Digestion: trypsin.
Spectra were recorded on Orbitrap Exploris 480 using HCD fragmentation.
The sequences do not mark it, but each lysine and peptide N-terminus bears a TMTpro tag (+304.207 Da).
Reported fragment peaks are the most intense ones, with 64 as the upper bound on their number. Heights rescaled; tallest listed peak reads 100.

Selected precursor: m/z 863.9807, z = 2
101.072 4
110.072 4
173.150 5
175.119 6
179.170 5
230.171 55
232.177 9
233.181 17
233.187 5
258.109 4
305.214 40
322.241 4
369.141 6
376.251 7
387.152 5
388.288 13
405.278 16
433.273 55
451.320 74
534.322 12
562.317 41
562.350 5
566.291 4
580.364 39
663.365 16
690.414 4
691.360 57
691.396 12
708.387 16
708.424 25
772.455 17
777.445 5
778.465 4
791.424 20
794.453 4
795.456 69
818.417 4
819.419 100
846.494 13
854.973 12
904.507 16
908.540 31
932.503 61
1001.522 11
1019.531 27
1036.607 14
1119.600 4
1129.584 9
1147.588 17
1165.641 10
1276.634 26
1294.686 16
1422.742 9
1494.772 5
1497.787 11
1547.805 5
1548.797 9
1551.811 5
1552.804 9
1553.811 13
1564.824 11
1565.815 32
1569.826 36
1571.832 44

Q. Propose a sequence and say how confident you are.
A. QEEQLSQEK (99%)

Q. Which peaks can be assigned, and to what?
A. imm(Q) at 101.072; EQ internal at 258.109; tag ion at 305.214; EEQ-H2O internal at 369.141; EEQ internal at 387.152; a1 at 405.278; b1 at 433.273; y1 at 451.320; a2 at 534.322; b2 at 562.317; y2-H2O at 562.350; y2 at 580.364; a3 at 663.365; y3-H2O at 690.414; b3 at 691.360; y3-NH3 at 691.396; y3 at 708.424; y4-H2O at 777.445; a4 at 791.424; y4 at 795.456; b4 at 819.419; precursor-H2O++ at 854.973; a5 at 904.507; y5 at 908.540; b5 at 932.503; b6-H2O at 1001.522; b6 at 1019.531; y6 at 1036.607; a7 at 1119.600; b7-H2O at 1129.584; b7 at 1147.588; y7 at 1165.641; b8 at 1276.634; y8 at 1294.686

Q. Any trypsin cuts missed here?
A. No missed sites.

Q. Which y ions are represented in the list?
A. y1, y2, y3, y4, y5, y6, y7 and y8.

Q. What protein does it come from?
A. AP-4 complex subunit epsilon-1 (Ap4e1, Q80V94), residues 646 to 654.